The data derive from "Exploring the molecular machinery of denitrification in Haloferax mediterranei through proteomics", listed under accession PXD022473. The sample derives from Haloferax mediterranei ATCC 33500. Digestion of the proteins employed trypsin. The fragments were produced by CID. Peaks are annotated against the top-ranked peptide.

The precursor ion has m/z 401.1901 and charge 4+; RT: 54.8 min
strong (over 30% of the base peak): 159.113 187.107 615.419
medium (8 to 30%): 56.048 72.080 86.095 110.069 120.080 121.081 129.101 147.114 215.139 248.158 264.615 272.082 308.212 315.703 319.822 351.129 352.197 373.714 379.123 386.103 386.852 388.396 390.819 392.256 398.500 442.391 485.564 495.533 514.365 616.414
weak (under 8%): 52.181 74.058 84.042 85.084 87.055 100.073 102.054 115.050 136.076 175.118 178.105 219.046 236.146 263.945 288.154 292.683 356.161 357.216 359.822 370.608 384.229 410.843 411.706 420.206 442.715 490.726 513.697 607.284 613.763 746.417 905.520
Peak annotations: {"y1 +K": 147.114, "y2 +T": 248.158, "y6": 746.417, "y6^2": 373.714, "y13^3": 485.564, "y1-H2O": 129.101, "imm V": 72.080, "imm H": 110.069, "imm F": 120.080, "imm Y": 136.076}
Suggested sequence: FGGQDVDVYVHVTK + a potassium ion in place of a proton (+37.956 Da) (site open), probability 0.30; alternatively other, probability 0.70